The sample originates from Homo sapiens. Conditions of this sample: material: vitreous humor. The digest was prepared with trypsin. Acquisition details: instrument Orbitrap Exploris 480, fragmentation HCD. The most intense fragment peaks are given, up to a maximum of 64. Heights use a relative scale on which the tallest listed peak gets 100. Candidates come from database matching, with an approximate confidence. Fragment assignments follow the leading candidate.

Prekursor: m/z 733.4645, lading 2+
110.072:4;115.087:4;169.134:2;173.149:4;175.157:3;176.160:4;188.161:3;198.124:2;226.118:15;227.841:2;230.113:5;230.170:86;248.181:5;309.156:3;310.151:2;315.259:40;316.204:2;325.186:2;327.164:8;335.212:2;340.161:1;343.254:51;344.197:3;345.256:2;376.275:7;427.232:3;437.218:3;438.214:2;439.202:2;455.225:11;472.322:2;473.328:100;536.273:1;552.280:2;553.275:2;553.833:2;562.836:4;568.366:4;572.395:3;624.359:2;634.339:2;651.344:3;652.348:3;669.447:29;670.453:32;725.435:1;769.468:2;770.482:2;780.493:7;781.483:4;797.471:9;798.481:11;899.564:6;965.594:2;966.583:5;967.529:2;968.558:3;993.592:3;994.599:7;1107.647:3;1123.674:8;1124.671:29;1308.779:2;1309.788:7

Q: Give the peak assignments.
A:
| m/z | ion |
|---|---|
| 376.275 | y1 |
| 473.328 | y2 |
| 572.395 | y3 |
| 669.447 | y4 |
| 1123.674 | y8 |
| 343.254 | b1 |
| 568.366 | b3 |
| 797.471 | b5 |
| 993.592 | b7 |
| 315.259 | a1 |
| 965.594 | a7 |
| 198.124 | internal PQ-CO |
| 226.118 | internal PQ |
| 230.113 | internal QT |
| 309.156 | internal PQT-H2O |
| 325.186 | internal QPV |
| 327.164 | internal PQT |
| 455.225 | internal PQTQ |
| 552.280 | internal PQTQP |
| 651.344 | internal PQTQPV |
| 230.170 | intact tag |

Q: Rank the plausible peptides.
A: (+229.16)-IPQTQPVPK(+229.16), 90%

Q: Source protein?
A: Target of Nesh-SH3 (ABI3BP, Q7Z7G0), residues 545 to 553.

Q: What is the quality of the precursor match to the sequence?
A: The theoretical value, m/z 733.4608, yields a relative error of +5.1 ppm.